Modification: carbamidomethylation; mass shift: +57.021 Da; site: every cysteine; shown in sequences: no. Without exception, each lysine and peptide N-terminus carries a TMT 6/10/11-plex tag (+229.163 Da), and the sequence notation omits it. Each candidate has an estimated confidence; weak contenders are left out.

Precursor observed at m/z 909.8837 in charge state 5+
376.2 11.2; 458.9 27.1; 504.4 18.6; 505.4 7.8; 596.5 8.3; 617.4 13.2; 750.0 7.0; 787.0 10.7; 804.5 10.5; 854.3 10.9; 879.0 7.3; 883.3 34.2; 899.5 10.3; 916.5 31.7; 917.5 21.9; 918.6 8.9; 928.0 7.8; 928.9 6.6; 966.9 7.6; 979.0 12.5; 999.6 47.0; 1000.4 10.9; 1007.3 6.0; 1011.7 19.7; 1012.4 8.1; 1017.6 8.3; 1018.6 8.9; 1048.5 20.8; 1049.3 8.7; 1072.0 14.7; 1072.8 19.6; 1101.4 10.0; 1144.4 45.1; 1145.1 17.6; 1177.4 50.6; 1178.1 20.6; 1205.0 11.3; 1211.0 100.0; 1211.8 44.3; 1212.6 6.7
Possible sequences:
1) SSSTALTTNVTEQTEKDGDKDVFASEVTPSDLQK: 90%
Chemical formula: C183[13C]16H326N44[15N]4O71 | Calculated mass: 4544.3793 Da | Intensity explained: 59% | Cleavages seen: 11 of 33 | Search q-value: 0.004 | Source protein: Protein ELYS (AHCTF1, Q8WYP5) | Location: 1342-1375 | Organism: Homo sapiens | Precursor neutral mass: 4544.382 Da
Peak assignments:
376.2,y1+
504.4,y2+
617.4,y3+
916.5,y6+
458.9,y6++
1017.6,y7+
883.3,y14++
1205.0,y18++
596.5,b10++
928.0,b20+++
1048.5,b23+++
1072.0,b24+++
1144.4,b26+++
1177.4,b27+++
1211.0,b28+++
899.5,y6-NH3+
505.4,y2+ isotope
917.5,y6+ isotope

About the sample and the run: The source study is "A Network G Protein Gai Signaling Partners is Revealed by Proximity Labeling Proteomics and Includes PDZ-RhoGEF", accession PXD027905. Origin (species): Homo sapiens. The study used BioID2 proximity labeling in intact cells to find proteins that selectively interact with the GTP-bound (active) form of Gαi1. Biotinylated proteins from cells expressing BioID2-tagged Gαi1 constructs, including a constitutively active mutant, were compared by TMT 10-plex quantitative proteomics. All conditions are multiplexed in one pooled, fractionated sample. Proteins were proteolysed with trypsin. The fragmentation method was CID, and the measurements were made on Orbitrap Fusion. Expect fragment mass errors of up to 0.5 m/z.